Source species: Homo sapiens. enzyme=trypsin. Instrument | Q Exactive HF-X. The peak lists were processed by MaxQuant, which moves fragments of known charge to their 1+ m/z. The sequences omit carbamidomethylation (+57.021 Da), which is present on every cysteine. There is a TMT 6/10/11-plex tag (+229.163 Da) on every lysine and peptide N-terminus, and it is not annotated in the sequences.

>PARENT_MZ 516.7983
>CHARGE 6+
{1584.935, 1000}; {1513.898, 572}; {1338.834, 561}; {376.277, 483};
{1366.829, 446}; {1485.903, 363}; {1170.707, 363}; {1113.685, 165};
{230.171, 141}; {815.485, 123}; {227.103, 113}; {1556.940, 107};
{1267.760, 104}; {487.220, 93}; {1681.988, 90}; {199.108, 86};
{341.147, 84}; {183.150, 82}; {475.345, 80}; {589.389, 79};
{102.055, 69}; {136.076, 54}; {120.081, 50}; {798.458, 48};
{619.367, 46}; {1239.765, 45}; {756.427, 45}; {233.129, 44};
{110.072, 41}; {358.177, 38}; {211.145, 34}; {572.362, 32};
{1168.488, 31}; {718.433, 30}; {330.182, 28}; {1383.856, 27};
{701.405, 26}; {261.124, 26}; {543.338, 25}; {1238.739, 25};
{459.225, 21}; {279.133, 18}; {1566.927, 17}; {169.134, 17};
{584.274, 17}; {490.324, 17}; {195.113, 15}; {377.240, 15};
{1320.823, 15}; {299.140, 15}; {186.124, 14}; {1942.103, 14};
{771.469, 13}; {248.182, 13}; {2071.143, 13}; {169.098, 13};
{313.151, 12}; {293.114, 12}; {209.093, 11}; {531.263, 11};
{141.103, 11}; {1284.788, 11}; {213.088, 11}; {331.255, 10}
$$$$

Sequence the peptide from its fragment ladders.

At charge 6+, a precursor m/z of 516.7983 gives a neutral mass of 3094.746 Da.

y series, read from the C-terminus, starting from water plus a proton (19.018):
y1 376.277: +357.259 = K(+229.16)
y2 475.345: +99.068 = V
y3 589.389: +114.044 = N
y4 718.433: +129.044 = E
y5 815.485: +97.052 = P
Last y -> MH+ (whole peptide): 2280.27 = a stretch that the mass alone does not identify

b-ion ladder, read starting at the N-terminus, from a single proton (1.007):
b1 377.240: +376.233 = F with the terminal +229.16
b2 490.324: +113.084 = L/I
b3 619.367: +129.043 = E
b4 756.427: +137.060 = H
b5 1113.685: +357.258 = K(+229.16)
b6 1170.707: +57.022 = G
b7 1267.760: +97.053 = P
b8 1366.829: +99.069 = V
b9 1513.898: +147.069 = F
b10 1584.935: +71.037 = A
b11 1681.988: +97.053 = P
b13 1942.103: +260.115 = maybe L/I + M(+15.99), or P + Y; order not shown
b14 2071.143: +129.040 = E

b 2071.143 plus y 815.485 differs from the neutral mass plus two protons by 210.13 = maybe L/I + P; order not shown

So far the sequence reads FLEHKGPVFAP{260.115}E{210.13}PENVK, with masses in place of the unread parts. Mass does not tell L from I, so L stands for either.

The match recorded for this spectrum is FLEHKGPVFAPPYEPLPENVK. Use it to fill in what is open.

260.115: PY, 260.116 by calculation
210.13: PL, 210.137 by calculation
Whole peptide: calculated 3094.746 Da, measured 3094.746.

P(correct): 99%
Peak labels: 1584.935 = b10 | 1513.898 = b9 | 1338.834 = a8 | 376.277 = y1 | 1366.829 = b8 | 1485.903 = a9 | 1170.707 = b6 | 1113.685 = b5 | 230.171 = tag ion | 815.485 = y5 | 227.103 = EP internal | 1556.940 = a10 | 1267.760 = b7 | 487.220 = PPYE internal | 1681.988 = b11 | 199.108 = EP-CO internal | 341.147 = PEN internal | 183.150 = PL-CO internal | 475.345 = y2 | 589.389 = y3 | 102.055 = imm(E) | 136.076 = imm(Y) | 120.081 = imm(F) | 798.458 = y5-NH3 | 619.367 = b3 | 1239.765 = a7 | 756.427 = b4 | 233.129 = PY-CO internal | 110.072 = imm(H) | 358.177 = PPY internal | 211.145 = PL internal | 572.362 = y3-NH3 | 718.433 = y4 | 701.405 = y4-NH3 | 261.124 = PY internal | 1566.927 = b10-H2O | 584.274 = PPYEP internal | 490.324 = b2 | 195.113 = PP internal | 377.240 = b1 | 1942.103 = b13 | 2071.143 = b14 | 169.098 = AP internal | 293.114 = YE internal | 209.093 = EP-H2O internal | 141.103 = AP-CO internal